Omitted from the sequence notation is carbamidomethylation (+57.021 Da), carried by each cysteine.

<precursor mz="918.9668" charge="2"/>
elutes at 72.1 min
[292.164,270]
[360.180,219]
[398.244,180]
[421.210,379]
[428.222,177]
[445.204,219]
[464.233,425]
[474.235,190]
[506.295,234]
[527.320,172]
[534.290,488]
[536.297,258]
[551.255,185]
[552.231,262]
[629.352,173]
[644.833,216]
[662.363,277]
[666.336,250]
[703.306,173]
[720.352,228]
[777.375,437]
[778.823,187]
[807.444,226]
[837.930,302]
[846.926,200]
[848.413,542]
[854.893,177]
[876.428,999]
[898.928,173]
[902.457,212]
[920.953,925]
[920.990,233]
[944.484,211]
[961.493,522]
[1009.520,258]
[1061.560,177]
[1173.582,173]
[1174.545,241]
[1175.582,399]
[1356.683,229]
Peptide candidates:
1. YKEIQDALPDISWMK (confident)
PTMs: none
Formula: C84H129N19O25S
Theoretical neutral mass: 1835.9128 Da
Precursor mass error: +3.4 ppm
Annotated peaks: 464.233 = y3 | 551.255 = y4 | 876.428 = y7 | 1175.582 = y10 | 292.164 = b2 | 421.210 = b3 | 534.290 = b4 | 662.363 = b5 | 777.375 = b6 | 848.413 = b7 | 961.493 = b8 | 1173.582 = b10 | 944.484 = b8-NH3 | 1356.683 = b12-NH3 | 506.295 = a4

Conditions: Sample: Adineta vaga. Recorded for this sample: material: whole animal soluble protein extract. The proteins underwent trypsin digestion. Instrument for these spectra: timsTOF Pro.